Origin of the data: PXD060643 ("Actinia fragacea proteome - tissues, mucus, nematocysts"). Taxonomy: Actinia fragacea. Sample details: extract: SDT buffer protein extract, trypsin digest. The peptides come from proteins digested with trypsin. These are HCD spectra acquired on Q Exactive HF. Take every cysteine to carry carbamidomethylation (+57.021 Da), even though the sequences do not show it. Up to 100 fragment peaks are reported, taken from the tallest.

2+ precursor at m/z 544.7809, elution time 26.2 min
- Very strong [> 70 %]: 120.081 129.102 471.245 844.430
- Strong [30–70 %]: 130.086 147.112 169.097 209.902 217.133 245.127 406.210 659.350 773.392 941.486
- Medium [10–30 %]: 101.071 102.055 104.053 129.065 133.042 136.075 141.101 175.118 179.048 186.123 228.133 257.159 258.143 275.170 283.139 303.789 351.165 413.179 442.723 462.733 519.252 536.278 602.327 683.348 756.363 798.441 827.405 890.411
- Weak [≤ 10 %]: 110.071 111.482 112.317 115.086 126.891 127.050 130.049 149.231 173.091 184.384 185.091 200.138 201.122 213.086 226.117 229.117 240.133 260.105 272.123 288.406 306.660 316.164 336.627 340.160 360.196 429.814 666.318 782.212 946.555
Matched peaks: 147.112 -> y1 | 275.170 -> y2 | 406.210 -> y3 | 602.327 -> y5 | 659.350 -> y6 | 773.392 -> y7 | 844.430 -> y8 | 941.486 -> y9 | 471.245 -> y9^2 | 245.127 -> b2 | 316.164 -> b3 | 683.348 -> b7 | 129.102 -> y1-18 | 130.086 -> y1-17 | 257.159 -> y2-18 | 258.143 -> y2-17 | 756.363 -> y7-17 | 827.405 -> y8-17 | 462.733 -> y9-17^2 | 413.179 -> b4-17 | 666.318 -> b7-17 | 217.133 -> a2 | 141.101 -> internal-PA-28 | 169.097 -> internal-PA | 260.105 -> internal-MQ | 283.139 -> internal-PAN | 340.160 -> internal-PANG | 536.278 -> internal-PANGPV | 101.071 -> imm(Q) | 104.053 -> imm(M) | 120.081 -> imm(F)
Best candidate: FPANGPVMQK [99%]
Modified residues: none
Calculated mass: 1087.5485 Da
Mass error: -1.1 ppm
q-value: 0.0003
Neutral mass: 1087.547 Da
Termini: one end was not made by the enzyme